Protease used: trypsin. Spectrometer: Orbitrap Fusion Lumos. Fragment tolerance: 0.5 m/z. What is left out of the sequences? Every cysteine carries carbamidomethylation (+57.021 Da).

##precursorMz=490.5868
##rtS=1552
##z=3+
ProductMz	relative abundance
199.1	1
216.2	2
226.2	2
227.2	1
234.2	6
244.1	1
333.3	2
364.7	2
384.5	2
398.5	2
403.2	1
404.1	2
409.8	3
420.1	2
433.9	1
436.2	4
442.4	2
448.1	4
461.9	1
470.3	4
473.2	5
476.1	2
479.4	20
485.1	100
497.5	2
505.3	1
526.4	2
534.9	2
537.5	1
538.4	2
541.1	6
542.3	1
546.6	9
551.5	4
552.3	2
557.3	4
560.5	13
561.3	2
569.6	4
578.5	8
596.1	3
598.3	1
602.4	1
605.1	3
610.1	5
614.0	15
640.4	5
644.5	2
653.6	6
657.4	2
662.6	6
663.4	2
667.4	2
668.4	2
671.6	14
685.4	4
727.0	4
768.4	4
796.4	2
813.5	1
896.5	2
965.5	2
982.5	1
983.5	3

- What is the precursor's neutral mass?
  By the relation M = (m/z − 1.00728) × 3, M is 1468.739 Da.

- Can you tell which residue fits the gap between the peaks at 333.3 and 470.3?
  Delta = 137.0; match: histidine (H) (residue mass 137.1).

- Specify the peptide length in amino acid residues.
  The peptide is 13 residues long.

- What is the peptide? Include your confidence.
  QDASRVQQSHVSK
Reliability: confident, 99%
Alternatives: none found

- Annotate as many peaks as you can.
  234.2 → y_2
333.3 → y_3
470.3 → y_4
485.1 → parent-H2O^3+
557.3 → y_5
560.5 → b_10-H2O^2+
578.5 → y_10^2+
614.0 → y_11^2+
640.4 → b_6-NH3
657.4 → b_6
671.6 → y_12^2+
685.4 → y_6
896.5 → b_8-NH3

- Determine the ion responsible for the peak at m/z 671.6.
  The ion y_12^2+ gives the peak at m/z 671.6; it corresponds to the last 12 residues (DASRVQQSHVSK), charge 2+.

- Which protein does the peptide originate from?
  Synaptopodin-2 isoform X1 (SYNPO2, A0A6J0SQE1), residues 550 to 562.

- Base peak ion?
  The ion observed at m/z 485.1 is parent-H2O^3+. It represents the whole peptide after loss of water.

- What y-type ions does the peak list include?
  y2, y3, y4, y5, y6, y10, y11 and y12.